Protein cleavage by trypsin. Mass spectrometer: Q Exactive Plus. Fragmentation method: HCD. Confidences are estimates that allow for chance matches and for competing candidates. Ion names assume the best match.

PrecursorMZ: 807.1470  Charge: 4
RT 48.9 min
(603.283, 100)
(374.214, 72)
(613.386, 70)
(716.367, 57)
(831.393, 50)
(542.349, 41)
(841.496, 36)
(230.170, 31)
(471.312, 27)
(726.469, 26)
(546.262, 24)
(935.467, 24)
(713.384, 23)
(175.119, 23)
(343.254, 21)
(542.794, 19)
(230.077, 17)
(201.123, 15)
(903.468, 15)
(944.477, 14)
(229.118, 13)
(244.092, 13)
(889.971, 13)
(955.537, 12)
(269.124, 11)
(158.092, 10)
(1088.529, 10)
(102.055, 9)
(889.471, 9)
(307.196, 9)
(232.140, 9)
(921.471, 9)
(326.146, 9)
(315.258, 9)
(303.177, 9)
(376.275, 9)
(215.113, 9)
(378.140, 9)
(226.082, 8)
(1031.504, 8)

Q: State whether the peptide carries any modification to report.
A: Yes; a TMT 6/10/11-plex tag on the N-terminus and oxidation on M15.

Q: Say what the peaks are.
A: imm. E 102.06, y1-NH3 158.09, y1 175.12, int. SL 201.12, y2-NH3 215.11, int. NE-H2O 226.08, int. LD 229.12, int. DN 230.08, whole tag 230.17, y2 232.14, int. NE 244.09, int. PGN 269.12, y3 303.18, a1 315.26, int. PGNG 326.15, b1 343.25, y4 374.21, b2 471.31, b3 542.35, y6 546.26, y7 603.28, b4 613.39, b12++ 713.38, y8 716.37, b5 726.47, y9 831.39, b6 841.50, b16++ 935.47, y10 944.48, b7 955.54, y11 1031.50, y12 1088.53

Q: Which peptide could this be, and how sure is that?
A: [+229.1629]-LQAALDNEAGGRPAM[+15.9949]EPGNGSLDLGGDAAGR
P(correct): 99%
Other contenders: none

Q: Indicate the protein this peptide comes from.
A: Heterogeneous nuclear ribonucleoprotein U (Hnrnpu, Q8VEK3), residues 38 to 68.

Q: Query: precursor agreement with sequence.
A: The mass error is -2.9 ppm, as the calculated m/z is 807.1494.